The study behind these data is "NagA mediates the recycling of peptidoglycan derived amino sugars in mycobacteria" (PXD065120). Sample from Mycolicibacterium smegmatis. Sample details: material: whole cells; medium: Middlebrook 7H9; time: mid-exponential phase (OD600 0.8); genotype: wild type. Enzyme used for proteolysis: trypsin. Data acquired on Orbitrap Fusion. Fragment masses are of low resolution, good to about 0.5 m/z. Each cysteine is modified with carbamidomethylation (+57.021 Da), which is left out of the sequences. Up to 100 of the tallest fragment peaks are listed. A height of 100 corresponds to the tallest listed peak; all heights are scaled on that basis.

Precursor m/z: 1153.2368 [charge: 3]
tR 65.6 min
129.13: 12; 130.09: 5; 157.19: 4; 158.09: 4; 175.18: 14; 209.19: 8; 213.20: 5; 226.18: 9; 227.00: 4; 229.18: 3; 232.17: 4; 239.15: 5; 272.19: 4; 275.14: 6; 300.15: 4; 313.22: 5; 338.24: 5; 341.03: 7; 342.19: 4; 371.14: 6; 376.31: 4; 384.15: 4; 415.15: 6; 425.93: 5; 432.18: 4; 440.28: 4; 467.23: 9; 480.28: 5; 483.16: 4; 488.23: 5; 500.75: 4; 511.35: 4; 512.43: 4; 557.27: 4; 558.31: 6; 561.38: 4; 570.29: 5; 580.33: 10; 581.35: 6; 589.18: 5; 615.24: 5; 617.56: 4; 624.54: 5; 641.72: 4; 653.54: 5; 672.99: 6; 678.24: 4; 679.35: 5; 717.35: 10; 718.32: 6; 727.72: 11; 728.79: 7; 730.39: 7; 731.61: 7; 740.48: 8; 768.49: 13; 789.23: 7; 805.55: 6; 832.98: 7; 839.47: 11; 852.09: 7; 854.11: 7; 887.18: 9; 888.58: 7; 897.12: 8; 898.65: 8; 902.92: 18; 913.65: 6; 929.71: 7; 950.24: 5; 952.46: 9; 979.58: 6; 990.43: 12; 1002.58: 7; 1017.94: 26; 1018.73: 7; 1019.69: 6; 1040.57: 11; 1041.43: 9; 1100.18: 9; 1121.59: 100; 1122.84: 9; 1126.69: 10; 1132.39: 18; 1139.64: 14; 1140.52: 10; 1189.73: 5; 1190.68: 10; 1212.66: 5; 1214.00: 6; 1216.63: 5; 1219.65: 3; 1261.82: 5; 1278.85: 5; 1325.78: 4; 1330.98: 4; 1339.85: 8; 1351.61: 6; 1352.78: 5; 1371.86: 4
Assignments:
175.18  y1 +R
272.19  y2 +P
768.49  y6
839.47  y7 +A
952.46  y8 +L
1212.66  y10 +M(+15.99)L
1325.78  y11 +I
990.43  y17^2
209.19  b2 +HA
338.24  b3 +E
467.23  b4 +E
580.33  b5 +L
717.35  b6 +H
1040.57  b9 +HAD
1139.64  b10 +V
1351.61  b12 +PD
1002.58  b18^2
157.19  y1-H2O
440.28  y3-H2O
1121.59  b10-H2O
718.32  b6 isotope
1041.43  b9 isotope
1140.52  b10 isotope
1352.78  b12 isotope
Top candidate: HAEELHHADVPDKPQSPDEIM(+15.99)LLAPNVWPR 0.99
PTMs: oxidation on M21
Chemical formula: C153H233N43O47S
Calculated monoisotopic mass: 3456.6885 Da
Share of listed intensity explained: 37%
Protein's organism: Mycolicibacterium smegmatis
Neutral mass: 3456.689 Da
Residues the ladder does not order: H1-A2, H7-D9, P11-D12, P14-D18, M21-L22, P25-W28